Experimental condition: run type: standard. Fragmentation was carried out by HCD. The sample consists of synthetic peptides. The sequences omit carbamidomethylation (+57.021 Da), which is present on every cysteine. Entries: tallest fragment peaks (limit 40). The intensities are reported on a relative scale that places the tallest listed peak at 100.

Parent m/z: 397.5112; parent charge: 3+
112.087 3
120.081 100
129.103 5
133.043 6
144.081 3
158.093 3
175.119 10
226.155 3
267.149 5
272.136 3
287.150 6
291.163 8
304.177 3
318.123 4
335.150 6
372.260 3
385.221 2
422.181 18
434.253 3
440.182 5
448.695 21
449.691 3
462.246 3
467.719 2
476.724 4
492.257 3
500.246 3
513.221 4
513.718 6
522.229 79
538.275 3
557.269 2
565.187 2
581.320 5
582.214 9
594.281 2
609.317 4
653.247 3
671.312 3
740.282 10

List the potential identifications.
FFRSACSCR
Estimated confidence: confident
Competing matches: none in contention

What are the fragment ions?
112.087 is immonium R-NH3; 120.081 is immonium F; 133.043 is immonium C(cam); 158.093 is y1-NH3+; 175.119 is y1+; 267.149 is a2+; 304.177 is int(FR); 318.123 is y2-NH3+; 335.150 is y2+; 422.181 is y3+; 440.182 is y7-NH3++; 448.695 is y7++; 462.246 is int(FRSA); 513.221 is y8-H2O++; 513.718 is y8-NH3++; 522.229 is y8++; 538.275 is b4+; 565.187 is y4-NH3+; 581.320 is a5+; 582.214 is y4+; 609.317 is b5+; 653.247 is y5+; 740.282 is y6+

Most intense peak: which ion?
The annotation at m/z 120.081 is immonium F, which stands for the immonium ion of phenylalanine.

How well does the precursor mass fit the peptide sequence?
By calculation the m/z is 397.5113, which means an error of -0.3 ppm.

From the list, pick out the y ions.
y1, y2, y3, y4, y5, y6, y7 and y8.